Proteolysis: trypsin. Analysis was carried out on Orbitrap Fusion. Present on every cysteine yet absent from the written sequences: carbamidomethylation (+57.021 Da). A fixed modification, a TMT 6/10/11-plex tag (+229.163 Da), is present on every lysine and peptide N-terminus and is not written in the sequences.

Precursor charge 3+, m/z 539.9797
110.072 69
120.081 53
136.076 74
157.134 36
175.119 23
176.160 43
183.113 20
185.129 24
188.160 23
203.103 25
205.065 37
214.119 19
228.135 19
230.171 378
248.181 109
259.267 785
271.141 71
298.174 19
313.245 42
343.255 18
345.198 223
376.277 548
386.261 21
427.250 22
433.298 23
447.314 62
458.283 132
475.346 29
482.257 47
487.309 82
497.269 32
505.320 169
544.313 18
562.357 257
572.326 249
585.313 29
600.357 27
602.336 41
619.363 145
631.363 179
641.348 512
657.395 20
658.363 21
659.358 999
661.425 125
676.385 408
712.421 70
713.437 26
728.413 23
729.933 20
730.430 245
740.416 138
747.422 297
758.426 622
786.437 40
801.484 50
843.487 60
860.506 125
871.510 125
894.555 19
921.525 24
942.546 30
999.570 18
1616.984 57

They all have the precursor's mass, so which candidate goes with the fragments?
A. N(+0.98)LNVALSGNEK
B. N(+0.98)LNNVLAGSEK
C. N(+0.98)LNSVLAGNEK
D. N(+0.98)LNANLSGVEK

N(+0.98)LNSVLAGNEK, listed as C. Ion matches (b and y): 9 for A, 5 for B, 14 for C and 5 for D.

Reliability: confident, 99%
Identified fragments:
* 157.13 = LA-CO internal
* 185.13 = LA internal
* 228.14 = LN internal
* 230.17 = tag ion
* 345.20 = b1
* 376.28 = y1
* 458.28 = b2
* 487.31 = y2-H2O
* 505.32 = y2
* 572.33 = b3
* 602.34 = y3-NH3
* 619.36 = y3
* 631.36 = a4
* 641.35 = b4-H2O
* 659.36 = b4
* 676.39 = y4
* 730.43 = a5
* 740.42 = b5-H2O
* 747.42 = y5
* 758.43 = b5
* 843.49 = y6-NH3
* 860.51 = y6
* 871.51 = b6
* 942.55 = b7
* 999.57 = b8